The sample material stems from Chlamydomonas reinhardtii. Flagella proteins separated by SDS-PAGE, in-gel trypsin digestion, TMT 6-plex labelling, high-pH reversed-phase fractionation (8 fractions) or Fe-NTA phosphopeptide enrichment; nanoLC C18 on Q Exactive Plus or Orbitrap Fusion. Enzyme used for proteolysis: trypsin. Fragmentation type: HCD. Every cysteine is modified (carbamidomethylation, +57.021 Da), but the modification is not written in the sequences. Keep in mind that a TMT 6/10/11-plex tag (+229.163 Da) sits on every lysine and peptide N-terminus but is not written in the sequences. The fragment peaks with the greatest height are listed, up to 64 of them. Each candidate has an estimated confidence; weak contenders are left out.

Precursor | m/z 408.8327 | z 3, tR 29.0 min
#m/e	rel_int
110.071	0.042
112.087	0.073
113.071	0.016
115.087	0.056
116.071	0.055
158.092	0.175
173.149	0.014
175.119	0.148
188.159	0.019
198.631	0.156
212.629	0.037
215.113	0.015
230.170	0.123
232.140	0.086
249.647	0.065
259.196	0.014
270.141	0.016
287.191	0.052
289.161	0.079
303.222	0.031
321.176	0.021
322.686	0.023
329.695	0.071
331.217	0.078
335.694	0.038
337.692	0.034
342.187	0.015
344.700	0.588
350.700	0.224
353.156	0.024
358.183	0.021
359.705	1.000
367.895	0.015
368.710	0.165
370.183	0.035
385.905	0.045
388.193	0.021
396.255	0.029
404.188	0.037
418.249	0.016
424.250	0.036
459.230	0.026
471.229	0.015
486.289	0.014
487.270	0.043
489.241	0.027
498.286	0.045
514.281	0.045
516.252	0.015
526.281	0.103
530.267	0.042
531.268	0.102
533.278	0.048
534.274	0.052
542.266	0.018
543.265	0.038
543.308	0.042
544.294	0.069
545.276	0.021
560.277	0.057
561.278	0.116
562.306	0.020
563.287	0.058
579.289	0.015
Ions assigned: 175.119: y1 +R, 232.140: y2 +G, 289.161: y3 +G, 404.188: y4 +D, 287.191: b1 +G, 424.250: b2 +H, 212.629: b2^2, 270.141: b3^2 +D, 158.092: y1-17, 215.113: y2-17, 259.196: a1, 396.255: a2, 110.071: immonium H, 112.087: immonium R-17, 230.170: intact tag
Top hit: GHDS[+79.9663]DDGGR
Certainty: confident
Elemental formula: C41[13C]4H71N15[15N]O22P
Intensity explained: 20%
Source protein: Uncharacterized protein (CHLRE_16g679700v5, A0A2K3CV68)
Species: Chlamydomonas reinhardtii
Stretches of unproven order: S4-D5